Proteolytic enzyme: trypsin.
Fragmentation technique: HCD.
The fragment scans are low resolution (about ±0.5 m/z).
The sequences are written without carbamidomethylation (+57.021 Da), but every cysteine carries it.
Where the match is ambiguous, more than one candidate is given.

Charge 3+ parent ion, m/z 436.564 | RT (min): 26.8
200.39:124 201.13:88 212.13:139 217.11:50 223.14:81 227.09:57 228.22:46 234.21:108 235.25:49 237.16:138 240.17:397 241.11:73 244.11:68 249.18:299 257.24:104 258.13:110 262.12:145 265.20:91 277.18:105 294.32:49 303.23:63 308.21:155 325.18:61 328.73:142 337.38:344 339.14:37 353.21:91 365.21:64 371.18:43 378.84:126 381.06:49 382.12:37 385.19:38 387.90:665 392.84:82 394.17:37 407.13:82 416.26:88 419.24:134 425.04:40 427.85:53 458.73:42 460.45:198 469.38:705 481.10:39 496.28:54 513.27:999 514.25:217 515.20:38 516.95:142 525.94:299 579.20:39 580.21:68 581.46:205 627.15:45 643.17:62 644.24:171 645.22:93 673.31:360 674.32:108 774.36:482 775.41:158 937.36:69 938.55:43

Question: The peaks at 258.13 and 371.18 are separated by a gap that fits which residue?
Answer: The residue matching the gap of 113.05 is leucine or isoleucine (L/I), residue mass 113.08.

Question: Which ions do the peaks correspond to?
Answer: 303.23 [y2+] | 416.26 [y3+] | 513.27 [y4+] | 257.24 [y4++] | 673.31 [y5+] | 337.38 [y5++] | 774.36 [y6+] | 387.90 [y6++] | 937.36 [y7+] | 469.38 [y7++] | 525.94 [y8++] | 258.13 [b2+] | 371.18 [b3+] | 496.28 [y4-NH3+] | 240.17 [b2-H2O+] | 353.21 [b3-H2O+] | 514.25 [y4+ isotope] | 674.32 [y5+ isotope] | 775.41 [y6+ isotope] | 938.55 [y7+ isotope]

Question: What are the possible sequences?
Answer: EQLYTCPLKR (confidence 0.99)

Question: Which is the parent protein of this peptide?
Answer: Endospore coat-associated protein YheC (yheC, O07544), residues 336 to 345.

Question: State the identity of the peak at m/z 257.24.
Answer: m/z 257.24 is identified as y4++, representing the last 4 residues (PLKR), charge 2+.

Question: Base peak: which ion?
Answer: Identity of m/z 513.27: y4+ - the last 4 residues (PLKR), charge 1+.

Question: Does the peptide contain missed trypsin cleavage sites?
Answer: The number of missed sites is 1: after K9.